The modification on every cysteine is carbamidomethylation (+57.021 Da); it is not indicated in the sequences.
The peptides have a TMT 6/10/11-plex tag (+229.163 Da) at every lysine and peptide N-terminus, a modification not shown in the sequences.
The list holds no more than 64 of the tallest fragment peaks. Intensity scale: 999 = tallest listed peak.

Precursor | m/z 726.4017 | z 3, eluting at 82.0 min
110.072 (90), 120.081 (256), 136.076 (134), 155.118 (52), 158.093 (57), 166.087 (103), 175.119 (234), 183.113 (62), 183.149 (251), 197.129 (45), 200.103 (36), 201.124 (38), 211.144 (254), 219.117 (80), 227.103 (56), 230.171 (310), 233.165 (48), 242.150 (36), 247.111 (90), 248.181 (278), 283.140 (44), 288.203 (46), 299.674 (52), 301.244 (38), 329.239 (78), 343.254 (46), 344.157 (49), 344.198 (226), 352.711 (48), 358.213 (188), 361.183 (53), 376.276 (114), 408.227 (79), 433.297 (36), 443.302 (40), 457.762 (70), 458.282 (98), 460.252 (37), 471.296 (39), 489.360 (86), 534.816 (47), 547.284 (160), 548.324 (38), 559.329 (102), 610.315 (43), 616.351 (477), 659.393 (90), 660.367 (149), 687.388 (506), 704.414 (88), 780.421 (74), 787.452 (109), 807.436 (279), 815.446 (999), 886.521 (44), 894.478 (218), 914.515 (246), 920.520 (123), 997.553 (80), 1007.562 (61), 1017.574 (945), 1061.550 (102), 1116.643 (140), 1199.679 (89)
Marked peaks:
120.081	immonium F
158.093	y1-NH3
175.119	y1
183.113	int(IS-H2O)
183.149	int(PL-CO)
197.129	int(VP)
200.103	int(AQ)
201.124	int(IS)
211.144	int(PL)
219.117	int(VM(+15.99)-CO)
230.171	cleaved tag
247.111	int(VM(+15.99))
301.244	a1
329.239	b1
344.157	y3-NH3
358.213	int(PLF)
361.183	y3
458.282	b2
460.252	y4
471.296	int(PLFI)
547.284	y5
559.329	b3
616.351	b4
659.393	a5
660.367	y6
687.388	b5
787.452	a6
807.436	y7
815.446	b6
886.521	a7
914.515	b7
920.520	y8
997.553	b8-CH4SO
1017.574	y9
1061.550	b8
1116.643	y10
1199.679	y11-CH4SO
Top candidate: VETGAQVM(+15.99)VPLFISVGER
How sure: 99%
Mods: oxidation on M8 | Share of listed intensity explained: 75% | Bonds covered: 16 of 17 | From protein: Elongation factor P (efp, Q54760) | Location: 154-171 | Organism: Synechococcus elongatus | Precursor neutral mass: 2176.183 Da | Stretches of unproven order: G16-E17

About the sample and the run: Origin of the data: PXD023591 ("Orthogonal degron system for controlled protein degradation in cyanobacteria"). In terms of species, the sample is from Synechococcus elongatus PCC 7942 = FACHB-805. Experimental condition: strain: PCC 7942; method: TMT labelling, nanoLC-MS/MS Q Exactive HF-X, HCD DDA; mixed conditions: uninduced, 2 h induced, 4 h induced degron system (3 replicates each). The proteins had been digested by trypsin.